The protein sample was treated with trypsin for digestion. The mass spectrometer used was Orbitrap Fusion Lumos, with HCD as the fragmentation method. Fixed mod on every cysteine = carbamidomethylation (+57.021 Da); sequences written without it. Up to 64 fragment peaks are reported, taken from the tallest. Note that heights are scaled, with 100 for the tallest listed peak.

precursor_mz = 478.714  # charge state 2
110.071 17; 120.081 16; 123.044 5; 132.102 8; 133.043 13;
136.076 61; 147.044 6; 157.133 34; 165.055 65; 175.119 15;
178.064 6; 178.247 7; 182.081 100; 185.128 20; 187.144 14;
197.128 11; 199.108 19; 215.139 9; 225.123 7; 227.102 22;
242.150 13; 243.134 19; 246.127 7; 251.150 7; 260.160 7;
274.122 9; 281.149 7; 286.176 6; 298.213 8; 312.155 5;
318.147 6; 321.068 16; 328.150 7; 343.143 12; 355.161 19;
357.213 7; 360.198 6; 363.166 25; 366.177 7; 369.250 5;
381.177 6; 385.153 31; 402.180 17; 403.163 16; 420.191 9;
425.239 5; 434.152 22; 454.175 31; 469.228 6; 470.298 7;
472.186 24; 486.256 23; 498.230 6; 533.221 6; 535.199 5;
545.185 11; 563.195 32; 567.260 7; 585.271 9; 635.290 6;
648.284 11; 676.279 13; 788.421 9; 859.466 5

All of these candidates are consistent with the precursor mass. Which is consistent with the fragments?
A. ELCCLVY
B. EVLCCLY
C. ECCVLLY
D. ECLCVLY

Answer: A
In terms of matched b and y ions, the counts are 6 for A, 1 for B, 1 for C and 3 for D.

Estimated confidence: 0.98
Explained peaks: 182.081: y1; 281.149: y2; 243.134: b2; 403.163: b3; 563.195: b4; 676.279: b5; 225.123: b2-H2O; 385.153: b3-H2O; 545.185: b4-H2O; 215.139: a2; 535.199: a4; 648.284: a5; 434.152: internal LCC; 533.221: internal CCLV; 133.043: imm(C(cam)); 136.076: imm(Y)